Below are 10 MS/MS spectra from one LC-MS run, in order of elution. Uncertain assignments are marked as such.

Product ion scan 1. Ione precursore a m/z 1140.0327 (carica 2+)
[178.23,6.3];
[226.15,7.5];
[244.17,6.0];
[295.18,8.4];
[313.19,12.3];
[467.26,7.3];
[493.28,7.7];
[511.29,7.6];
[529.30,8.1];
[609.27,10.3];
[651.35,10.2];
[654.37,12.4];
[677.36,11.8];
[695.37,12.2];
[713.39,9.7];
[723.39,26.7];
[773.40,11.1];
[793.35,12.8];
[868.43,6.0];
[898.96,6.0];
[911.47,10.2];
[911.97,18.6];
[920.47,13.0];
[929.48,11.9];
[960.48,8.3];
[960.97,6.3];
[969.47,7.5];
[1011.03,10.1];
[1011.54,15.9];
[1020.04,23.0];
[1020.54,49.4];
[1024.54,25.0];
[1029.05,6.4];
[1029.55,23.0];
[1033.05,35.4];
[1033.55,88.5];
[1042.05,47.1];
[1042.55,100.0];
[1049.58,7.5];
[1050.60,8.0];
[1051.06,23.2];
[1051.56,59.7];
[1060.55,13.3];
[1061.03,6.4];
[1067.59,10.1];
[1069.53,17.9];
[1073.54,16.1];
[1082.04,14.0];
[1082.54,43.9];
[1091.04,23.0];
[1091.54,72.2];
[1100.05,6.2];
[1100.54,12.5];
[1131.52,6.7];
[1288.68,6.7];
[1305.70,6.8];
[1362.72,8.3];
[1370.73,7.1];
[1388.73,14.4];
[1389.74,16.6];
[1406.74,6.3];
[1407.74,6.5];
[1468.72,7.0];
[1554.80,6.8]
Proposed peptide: AQGQIRSPTKTHT(ph)PSPTS(ph)PK (favoured); alternatively AQGQIRSPTKTHT(ph)PS(ph)PTSPK (outside chance)
The fragments leave the site open.
Peak annotations (best match):
- 226.15: y2-H2O
- 244.17: y2
- 313.19: y3-H3PO4
- 511.29: y5-H3PO4
- 609.27: y5
- 654.37: b6
- 695.37: y7-H3PO4
- 723.39: b7-H2O
- 793.35: y7
- 898.96: y16-H3PO4++
- 969.47: b18-H3PO4++
- 1049.58: b10-H2O
- 1067.59: b10
- 1091.04: precursor-H3PO4++
- 1131.52: precursor-NH3++
- 1288.68: b12-NH3
- 1305.70: b12
- 1388.73: b13-H3PO4
- 1389.74: b13-H3PO4 isotope
- 1468.72: b13-H2O

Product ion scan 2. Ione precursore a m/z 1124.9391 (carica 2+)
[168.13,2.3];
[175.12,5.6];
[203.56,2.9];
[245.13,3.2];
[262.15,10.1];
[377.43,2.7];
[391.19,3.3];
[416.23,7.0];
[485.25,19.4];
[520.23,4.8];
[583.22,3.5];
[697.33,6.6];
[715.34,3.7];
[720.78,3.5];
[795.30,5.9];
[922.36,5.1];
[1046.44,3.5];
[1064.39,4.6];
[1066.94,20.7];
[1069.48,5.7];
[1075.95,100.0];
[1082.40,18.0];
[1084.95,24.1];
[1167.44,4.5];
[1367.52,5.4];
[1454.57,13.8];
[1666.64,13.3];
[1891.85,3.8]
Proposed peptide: SATRS(ph)PDSGLDC(cam)GSEEEESR (secure)
Mods: phosphorylation on S5 and carbamidomethylation on C12
Molecular formula: C82H134N27O43PS
Theoretical neutral mass: 2247.8587 Da
Share of listed intensity explained: 77%
Bond coverage: 10 of 19
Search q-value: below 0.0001
Peak annotations:
- 175.12: y1
- 245.13: y2-NH3
- 262.15: y2
- 391.19: y3
- 416.23: b4
- 485.25: b5-H3PO4
- 520.23: y4
- 583.22: b5
- 697.33: b7-H3PO4
- 795.30: b7
- 922.36: y8
- 1064.39: y9-H2O
- 1069.48: b11-H3PO4
- 1075.95: precursor-H3PO4++
- 1082.40: y9
- 1367.52: y12
- 1454.57: y13
- 1666.64: y15

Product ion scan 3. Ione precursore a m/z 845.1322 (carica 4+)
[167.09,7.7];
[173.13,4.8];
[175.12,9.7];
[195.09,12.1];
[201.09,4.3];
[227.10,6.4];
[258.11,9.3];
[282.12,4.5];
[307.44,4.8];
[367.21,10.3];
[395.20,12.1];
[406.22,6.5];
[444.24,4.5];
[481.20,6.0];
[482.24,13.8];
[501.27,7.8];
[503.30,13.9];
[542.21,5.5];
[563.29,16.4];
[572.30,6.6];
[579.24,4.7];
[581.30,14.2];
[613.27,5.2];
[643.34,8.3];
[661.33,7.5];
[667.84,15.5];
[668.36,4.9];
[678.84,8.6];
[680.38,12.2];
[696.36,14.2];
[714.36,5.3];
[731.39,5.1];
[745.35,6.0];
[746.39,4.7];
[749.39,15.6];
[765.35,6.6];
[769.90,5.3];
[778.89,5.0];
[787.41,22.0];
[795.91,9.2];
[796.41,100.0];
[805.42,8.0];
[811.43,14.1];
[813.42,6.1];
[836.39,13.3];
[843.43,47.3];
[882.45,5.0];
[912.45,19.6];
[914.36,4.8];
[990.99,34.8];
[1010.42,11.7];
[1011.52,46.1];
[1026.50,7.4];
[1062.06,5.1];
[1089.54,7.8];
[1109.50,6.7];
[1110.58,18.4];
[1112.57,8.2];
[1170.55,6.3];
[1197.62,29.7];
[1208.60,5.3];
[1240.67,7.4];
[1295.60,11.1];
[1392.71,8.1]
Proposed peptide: AGEAS(ph)AESTGAADGAAPEEGEAKKTEAPAAAGPEAK (uncertain); alternatively AGEASAES(ph)TGAADGAAPEEGEAKKTEAPAAAGPEAK (outside chance); alternatively AGEASAEST(ph)GAADGAAPEEGEAKKTEAPAAAGPEAK (outside chance)
The fragments leave the site open.
Peak annotations (best match):
- 258.11: b3
- 406.22: y9++
- 444.24: y4
- 501.27: y5
- 572.30: y6
- 643.34: y7
- 696.36: y8-H2O
- 811.43: y9
- 813.42: y17++
- 882.45: y10
- 990.99: y20++
- 1011.52: y11
- 1026.50: y21++
- 1112.57: y12
- 1240.67: y13

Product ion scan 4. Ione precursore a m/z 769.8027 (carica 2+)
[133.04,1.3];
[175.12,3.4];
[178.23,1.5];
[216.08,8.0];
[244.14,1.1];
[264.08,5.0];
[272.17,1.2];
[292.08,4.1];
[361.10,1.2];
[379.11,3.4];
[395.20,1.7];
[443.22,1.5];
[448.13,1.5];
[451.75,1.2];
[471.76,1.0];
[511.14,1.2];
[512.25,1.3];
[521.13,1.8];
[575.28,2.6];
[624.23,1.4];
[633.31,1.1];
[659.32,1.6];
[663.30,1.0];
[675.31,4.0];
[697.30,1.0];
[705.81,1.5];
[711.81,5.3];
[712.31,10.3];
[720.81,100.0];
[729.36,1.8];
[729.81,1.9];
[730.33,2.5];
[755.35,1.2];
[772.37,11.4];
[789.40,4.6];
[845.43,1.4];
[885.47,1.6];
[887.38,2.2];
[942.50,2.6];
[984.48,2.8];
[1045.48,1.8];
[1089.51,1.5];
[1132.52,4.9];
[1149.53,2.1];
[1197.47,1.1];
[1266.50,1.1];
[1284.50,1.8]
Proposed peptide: C(cam)MSC(cam)LPYRES(ph)R (secure)
Mods: carbamidomethylation on C1, carbamidomethylation on C4 and phosphorylation on S10
Molecular formula: C58H96N19O22PS3
Theoretical neutral mass: 1537.5877 Da
Share of listed intensity explained: 61%
Bond coverage: 4 of 10
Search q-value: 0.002
Peak annotations:
- 133.04: a1
- 175.12: y1
- 244.14: y2-H3PO4
- 264.08: a2
- 292.08: b2
- 361.10: b3-H2O
- 379.11: b3
- 395.20: y6-H3PO4++
- 451.75: y7-H3PO4++
- 521.13: b4-H2O
- 575.28: y9-H3PO4++
- 720.81: precursor-H3PO4++
- 789.40: y6-H3PO4
- 887.38: y6
- 1266.50: b10-H3PO4

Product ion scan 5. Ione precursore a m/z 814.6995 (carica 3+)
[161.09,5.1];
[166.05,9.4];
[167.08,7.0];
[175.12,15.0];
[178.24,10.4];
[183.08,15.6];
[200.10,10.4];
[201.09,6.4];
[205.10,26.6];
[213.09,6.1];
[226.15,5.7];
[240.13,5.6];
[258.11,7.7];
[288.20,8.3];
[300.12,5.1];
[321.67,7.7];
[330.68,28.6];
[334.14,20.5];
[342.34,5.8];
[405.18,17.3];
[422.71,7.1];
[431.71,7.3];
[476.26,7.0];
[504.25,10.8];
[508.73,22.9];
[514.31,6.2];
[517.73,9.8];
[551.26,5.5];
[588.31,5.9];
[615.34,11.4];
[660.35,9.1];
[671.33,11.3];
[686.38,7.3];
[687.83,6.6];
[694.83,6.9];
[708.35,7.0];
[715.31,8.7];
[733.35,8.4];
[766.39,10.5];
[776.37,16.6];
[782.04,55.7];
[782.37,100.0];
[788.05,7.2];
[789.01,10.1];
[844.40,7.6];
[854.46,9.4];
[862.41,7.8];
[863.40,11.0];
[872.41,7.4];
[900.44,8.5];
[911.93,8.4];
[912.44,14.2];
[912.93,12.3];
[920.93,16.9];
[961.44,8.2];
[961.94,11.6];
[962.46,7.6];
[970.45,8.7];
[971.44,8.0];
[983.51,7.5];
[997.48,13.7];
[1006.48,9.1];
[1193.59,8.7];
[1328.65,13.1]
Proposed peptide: FGEAVVVGRPGSGDGDS(ph)DQSRNR (uncertain); alternatively FGEAVVVGRPGS(ph)GDGDSDQSRNR (outside chance); alternatively FGEAVVVGRPGSGDGDSDQS(ph)RNR (outside chance)
The fragments leave the site open.
Peak annotations (best match):
- 175.12: y1
- 205.10: b2
- 258.11: GEA internal
- 321.67: y5-H2O++
- 330.68: y5++
- 334.14: b3
- 405.18: b4
- 422.71: y7-H3PO4++
- 508.73: y9-H3PO4++
- 660.35: y5
- 715.31: y14-H3PO4++
- 782.04: precursor-H3PO4+++
- 782.37: precursor-H3PO4+++ isotope
- 844.40: y7-H3PO4
- 920.93: y18-H3PO4++
- 1328.65: b14

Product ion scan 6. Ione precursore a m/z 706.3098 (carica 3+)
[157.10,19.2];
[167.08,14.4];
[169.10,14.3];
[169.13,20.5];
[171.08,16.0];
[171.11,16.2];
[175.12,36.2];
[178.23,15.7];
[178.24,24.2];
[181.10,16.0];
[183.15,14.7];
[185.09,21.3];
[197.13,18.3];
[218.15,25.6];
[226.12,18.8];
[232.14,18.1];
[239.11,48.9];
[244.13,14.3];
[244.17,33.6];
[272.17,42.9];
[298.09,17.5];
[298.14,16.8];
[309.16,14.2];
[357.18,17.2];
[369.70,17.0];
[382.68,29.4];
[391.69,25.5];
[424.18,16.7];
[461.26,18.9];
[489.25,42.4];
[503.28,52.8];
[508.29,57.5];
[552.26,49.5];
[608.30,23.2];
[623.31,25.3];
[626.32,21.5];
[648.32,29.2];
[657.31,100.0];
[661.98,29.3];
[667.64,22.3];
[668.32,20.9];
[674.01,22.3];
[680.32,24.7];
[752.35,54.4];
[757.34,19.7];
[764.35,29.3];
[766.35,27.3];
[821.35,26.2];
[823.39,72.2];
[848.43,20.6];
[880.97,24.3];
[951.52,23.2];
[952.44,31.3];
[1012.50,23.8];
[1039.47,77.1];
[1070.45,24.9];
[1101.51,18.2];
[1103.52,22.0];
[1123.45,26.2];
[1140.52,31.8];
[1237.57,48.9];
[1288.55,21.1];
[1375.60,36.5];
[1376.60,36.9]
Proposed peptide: HTLHHSS(ph)PTSEAEDFVSR (probable); alternatively HTLHHS(ph)SPTSEAEDFVSR (outside chance)
The fragments leave the site open.
Mods: phosphorylation on S7
Molecular formula: C86H130N27O34P
Theoretical neutral mass: 2115.9011 Da
Share of listed intensity explained: 34%
Bond coverage: 13 of 17
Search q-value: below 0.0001
Peak annotations (best match):
- 175.12: y1
- 239.11: b2
- 357.18: b6++
- 391.69: b7-H3PO4++
- 461.26: a4
- 489.25: b4
- 508.29: y4
- 608.30: b5-H2O
- 623.31: y5
- 626.32: b5
- 752.35: y6
- 823.39: y7
- 952.44: y8
- 1039.47: y9
- 1140.52: y10
- 1237.57: y11

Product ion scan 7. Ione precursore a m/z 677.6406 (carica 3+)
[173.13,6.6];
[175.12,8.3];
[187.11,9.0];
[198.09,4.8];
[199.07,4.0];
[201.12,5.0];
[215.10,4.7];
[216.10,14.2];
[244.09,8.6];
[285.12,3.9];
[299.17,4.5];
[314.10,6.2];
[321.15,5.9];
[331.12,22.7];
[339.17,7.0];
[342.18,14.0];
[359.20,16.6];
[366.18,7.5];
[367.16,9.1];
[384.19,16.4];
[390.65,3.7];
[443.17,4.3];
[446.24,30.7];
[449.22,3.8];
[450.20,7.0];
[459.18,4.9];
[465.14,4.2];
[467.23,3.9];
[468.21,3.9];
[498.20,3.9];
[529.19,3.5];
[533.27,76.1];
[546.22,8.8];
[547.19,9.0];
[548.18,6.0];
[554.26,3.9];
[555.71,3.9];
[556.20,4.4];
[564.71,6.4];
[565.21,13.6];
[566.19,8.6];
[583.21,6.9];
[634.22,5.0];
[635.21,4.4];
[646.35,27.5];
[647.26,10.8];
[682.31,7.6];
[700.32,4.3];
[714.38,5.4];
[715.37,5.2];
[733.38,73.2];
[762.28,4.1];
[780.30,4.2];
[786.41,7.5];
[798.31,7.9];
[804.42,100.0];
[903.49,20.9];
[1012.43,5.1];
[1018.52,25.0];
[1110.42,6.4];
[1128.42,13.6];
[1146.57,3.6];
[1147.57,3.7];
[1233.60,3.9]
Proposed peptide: QSS(ph)VTSQSQDVASLSSPSR (probable)
Mods: phosphorylation on S3
Molecular formula: C77H132N25O37P
Theoretical neutral mass: 2029.8954 Da
Share of listed intensity explained: 79%
Bond coverage: 13 of 18
Peak annotations:
- 173.13: VT-CO internal
- 175.12: y1
- 187.11: DV-CO internal
- 198.09: b2-H2O
- 199.07: b2-NH3
- 201.12: VT internal
- 215.10: DV internal
- 216.10: b2
- 244.09: QD internal
- 285.12: b3-H3PO4
- 331.12: SQD internal
- 342.18: y3-NH3
- 359.20: y3
- 384.19: b4-H3PO4
- 446.24: y4
- 459.18: QSQD internal
- 465.14: b4-NH3
- 533.27: y5
- 565.21: b5-H2O
- 566.19: b5-NH3
- 583.21: b5
- 646.35: y6
- 700.32: b7-H3PO4
- 715.37: y7-H2O
- 733.38: y7
- 780.30: b7-H2O
- 786.41: y8-H2O
- 798.31: b7
- 804.42: y8
- 903.49: y9
- 1018.52: y10
- 1110.42: b10-H2O
- 1128.42: b10
- 1146.57: y11
- 1147.57: y11 isotope
- 1233.60: y12

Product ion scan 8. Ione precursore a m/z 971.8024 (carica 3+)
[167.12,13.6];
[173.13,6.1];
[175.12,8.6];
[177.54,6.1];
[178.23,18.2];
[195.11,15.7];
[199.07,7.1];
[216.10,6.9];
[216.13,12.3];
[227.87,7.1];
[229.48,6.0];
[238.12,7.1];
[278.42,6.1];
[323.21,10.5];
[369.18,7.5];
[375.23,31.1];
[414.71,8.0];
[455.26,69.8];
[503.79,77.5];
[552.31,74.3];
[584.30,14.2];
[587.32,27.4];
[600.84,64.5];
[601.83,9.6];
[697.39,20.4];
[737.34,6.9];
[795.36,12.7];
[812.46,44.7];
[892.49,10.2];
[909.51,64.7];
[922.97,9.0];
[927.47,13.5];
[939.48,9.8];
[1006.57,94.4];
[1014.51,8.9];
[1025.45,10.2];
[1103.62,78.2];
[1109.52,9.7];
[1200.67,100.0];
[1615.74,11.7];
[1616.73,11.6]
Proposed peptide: SKGS(ph)LEITESQSADAEPPPPPKPDLSR (probable)
Mods: phosphorylation on S4
Molecular formula: C121H198N33O48P
Theoretical neutral mass: 2912.3805 Da
Share of listed intensity explained: 86%
Bond coverage: 11 of 26
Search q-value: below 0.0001
Peak annotations:
- 167.12: PP-CO internal
- 175.12: y1
- 195.11: PP internal
- 216.10: SQ internal
- 216.13: b2
- 323.21: PPK internal
- 375.23: y3
- 455.26: y8++
- 503.79: y9++
- 552.31: y10++
- 584.30: b6-H3PO4
- 587.32: y5
- 600.84: y11++
- 697.39: b7-H3PO4
- 795.36: b7
- 812.46: y7
- 892.49: y8-NH3
- 909.51: y8
- 1006.57: y9
- 1014.51: b10-H3PO4
- 1025.45: b9
- 1103.62: y10
- 1200.67: y11
- 1615.74: b16-H3PO4

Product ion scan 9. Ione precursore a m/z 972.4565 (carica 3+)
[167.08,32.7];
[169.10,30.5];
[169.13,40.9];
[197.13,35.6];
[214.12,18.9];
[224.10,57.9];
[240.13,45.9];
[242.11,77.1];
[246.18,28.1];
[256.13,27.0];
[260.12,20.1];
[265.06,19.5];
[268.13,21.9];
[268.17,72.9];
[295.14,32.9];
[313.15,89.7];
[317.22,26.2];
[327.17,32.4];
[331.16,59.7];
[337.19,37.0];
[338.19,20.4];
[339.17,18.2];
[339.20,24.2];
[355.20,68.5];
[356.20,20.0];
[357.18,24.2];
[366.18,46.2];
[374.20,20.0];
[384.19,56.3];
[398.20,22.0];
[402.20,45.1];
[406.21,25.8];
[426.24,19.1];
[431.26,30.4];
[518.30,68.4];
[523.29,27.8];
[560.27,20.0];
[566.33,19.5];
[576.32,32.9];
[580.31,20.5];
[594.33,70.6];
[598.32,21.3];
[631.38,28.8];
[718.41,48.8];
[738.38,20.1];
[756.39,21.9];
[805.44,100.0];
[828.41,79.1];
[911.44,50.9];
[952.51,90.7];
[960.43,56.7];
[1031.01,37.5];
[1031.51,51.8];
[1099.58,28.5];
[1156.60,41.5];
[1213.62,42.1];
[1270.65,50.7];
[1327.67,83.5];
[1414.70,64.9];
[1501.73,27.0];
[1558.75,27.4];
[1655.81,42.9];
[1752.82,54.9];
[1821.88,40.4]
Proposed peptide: LQC(cam)TQGKDYSDALDILIES(ph)SKEHGK (outside chance); alternatively LQC(cam)TQGKDYSDALDILIESS(ph)KEHGK (outside chance); alternatively LQC(cam)TQGKDY(ph)SDALDILIESSKEHGK (outside chance)
The fragments leave the site open.
Peak annotations (best match):
- 580.31: y5-H2O
- 598.32: y5
- 911.44: b16++
- 1821.88: b16

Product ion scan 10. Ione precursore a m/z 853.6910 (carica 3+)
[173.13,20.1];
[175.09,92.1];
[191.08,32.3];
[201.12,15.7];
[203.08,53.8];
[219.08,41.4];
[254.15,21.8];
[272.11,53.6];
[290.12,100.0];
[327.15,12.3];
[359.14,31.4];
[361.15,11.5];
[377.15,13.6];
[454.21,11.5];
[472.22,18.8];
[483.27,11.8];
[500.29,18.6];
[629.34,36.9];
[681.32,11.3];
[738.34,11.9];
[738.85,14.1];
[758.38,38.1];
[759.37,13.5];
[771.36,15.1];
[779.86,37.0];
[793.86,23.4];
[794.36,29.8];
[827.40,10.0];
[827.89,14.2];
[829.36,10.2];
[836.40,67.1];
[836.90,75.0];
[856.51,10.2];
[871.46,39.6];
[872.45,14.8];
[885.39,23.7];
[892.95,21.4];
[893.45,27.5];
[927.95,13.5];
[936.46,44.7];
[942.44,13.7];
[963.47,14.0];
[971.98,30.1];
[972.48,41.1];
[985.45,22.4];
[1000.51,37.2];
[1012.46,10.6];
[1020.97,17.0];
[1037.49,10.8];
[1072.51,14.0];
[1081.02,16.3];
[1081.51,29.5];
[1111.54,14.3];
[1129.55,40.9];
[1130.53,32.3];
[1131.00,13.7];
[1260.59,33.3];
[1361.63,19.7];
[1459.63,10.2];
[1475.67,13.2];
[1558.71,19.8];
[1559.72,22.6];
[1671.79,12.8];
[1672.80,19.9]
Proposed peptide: AMSMASILT(ph)NTMEELEES(ph)RQK (favoured); alternatively AMSMAS(ph)ILTNTMEELEES(ph)RQK (outside chance)
The fragments leave the site open.
Peak annotations (best match):
- 173.13: SI-CO internal
- 175.09: a2
- 191.08: MS-CO internal
- 201.12: SI internal
- 203.08: b2
- 219.08: MS internal
- 272.11: b3-H2O
- 290.12: b3
- 377.15: SMAS internal
- 500.29: y4-H3PO4
- 629.34: y5-H3PO4
- 681.32: y11-H3PO4++
- 738.34: y12-H3PO4++
- 758.38: y6-H3PO4
- 871.46: y7-H3PO4
- 885.39: y14-H3PO4++
- 985.45: y16-H3PO4++
- 1000.51: y8-H3PO4
- 1020.97: y17-H3PO4++
- 1129.55: y9-H3PO4
- 1260.59: y10-H3PO4
- 1361.63: y11-H3PO4
- 1459.63: y11
- 1475.67: y12-H3PO4

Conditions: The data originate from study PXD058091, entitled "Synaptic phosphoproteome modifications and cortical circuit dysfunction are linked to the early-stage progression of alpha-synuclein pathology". This sample is of Mus musculus origin. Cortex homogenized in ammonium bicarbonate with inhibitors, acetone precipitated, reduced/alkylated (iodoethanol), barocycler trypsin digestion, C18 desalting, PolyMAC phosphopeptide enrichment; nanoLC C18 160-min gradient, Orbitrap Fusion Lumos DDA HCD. Sample conditions: strain: C57; material: sensorimotor cortex homogenate; treatment: alpha-synuclein preformed fibrils; time: 3 months post-injection; extract: phosphopeptide enrichment (PolyMAC). Enzymatic digestion was performed using trypsin. Acquired on Orbitrap Fusion Lumos with HCD.